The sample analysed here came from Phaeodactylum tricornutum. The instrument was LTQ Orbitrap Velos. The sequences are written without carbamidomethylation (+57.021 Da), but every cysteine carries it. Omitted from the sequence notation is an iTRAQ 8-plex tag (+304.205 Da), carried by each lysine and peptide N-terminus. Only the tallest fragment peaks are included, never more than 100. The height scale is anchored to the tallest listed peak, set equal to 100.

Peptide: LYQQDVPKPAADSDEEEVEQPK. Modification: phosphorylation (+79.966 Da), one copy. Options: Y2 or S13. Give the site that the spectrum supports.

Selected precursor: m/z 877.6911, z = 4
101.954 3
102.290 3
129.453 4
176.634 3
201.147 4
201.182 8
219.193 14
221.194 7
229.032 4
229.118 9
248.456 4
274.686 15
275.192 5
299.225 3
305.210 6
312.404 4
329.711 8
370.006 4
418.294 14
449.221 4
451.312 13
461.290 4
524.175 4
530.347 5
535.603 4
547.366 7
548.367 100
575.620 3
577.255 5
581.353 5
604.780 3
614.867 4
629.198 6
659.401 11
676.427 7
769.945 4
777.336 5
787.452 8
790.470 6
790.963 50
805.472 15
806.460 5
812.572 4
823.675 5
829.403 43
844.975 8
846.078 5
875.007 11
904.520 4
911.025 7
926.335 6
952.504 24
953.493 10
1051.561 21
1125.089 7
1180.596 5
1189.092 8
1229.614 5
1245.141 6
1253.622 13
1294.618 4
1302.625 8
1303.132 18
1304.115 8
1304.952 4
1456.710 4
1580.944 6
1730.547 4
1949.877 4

A modification at S13 accounts for b(8)(2+) at 790.963, b(10)(2+) at 875.007 and b(5) at 952.504, whereas one at Y2 does not. The modification is on S13: LYQQDVPKPAADS[+79.9663]DEEEVEQPK.

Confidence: confident, 99%
Annotated peaks:
229.12,EV internal
274.69,y(2)(2+)
275.19,y(2)(2+) M+1
305.21,cleaved tag
418.29,b(1)
451.31,y(1)
548.37,y(2)
581.35,b(2)
659.40,y(3)-17
676.43,y(3)
787.45,y(4)-18
790.96,b(8)(2+)
805.47,y(4)
875.01,b(10)(2+)
904.52,y(5)
952.50,b(5)
953.49,b(5) M+1
1051.56,b(6)
1180.60,y(15)(2+)
1189.09,b(16)-98(2+)
1229.61,b(16)-17(2+)
1253.62,b(17)-98(2+)
1302.63,b(17)(2+)
1303.13,b(18)-98(2+)
1580.94,b(8)